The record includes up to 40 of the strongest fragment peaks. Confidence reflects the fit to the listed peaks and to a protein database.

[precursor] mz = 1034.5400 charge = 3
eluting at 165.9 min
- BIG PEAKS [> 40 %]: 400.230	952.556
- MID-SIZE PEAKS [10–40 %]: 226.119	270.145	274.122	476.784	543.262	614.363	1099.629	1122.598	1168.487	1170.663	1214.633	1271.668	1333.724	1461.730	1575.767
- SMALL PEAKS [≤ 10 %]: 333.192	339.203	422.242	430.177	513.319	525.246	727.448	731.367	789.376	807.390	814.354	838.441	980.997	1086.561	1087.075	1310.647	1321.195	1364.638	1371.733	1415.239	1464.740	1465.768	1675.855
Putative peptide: LC(cam)STVLGQAVIDAVVNPPKEGDASYALWK
P(correct): 90%
Alternatives: n/a
Formula: C139H221N35O43S
Calculated monoisotopic mass: 3100.5903 Da
Intensity explained: 24%
Bond coverage: 8 of 28
Organism: Caenorhabditis elegans
Order not fixed by the main ion series: L1-C2, S3-L6, Q8-A9, V10-V15, P17-D22, A23-L27, W28-K29
Fragment matches:
b2+	274.122
y2+	333.192
b5-H2O+	543.262
b7+	731.367
y7+	838.441
y20++	1086.561
y23++	1214.633
b13-H2O+	1310.647
y13+	1461.730
y14+	1575.767

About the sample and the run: Source organism: Caenorhabditis elegans. Recorded for this sample: material: whole worms; extract: tryptic digest of worm lysate. The proteins underwent trypsin digestion. Spectrometer: Q Exactive.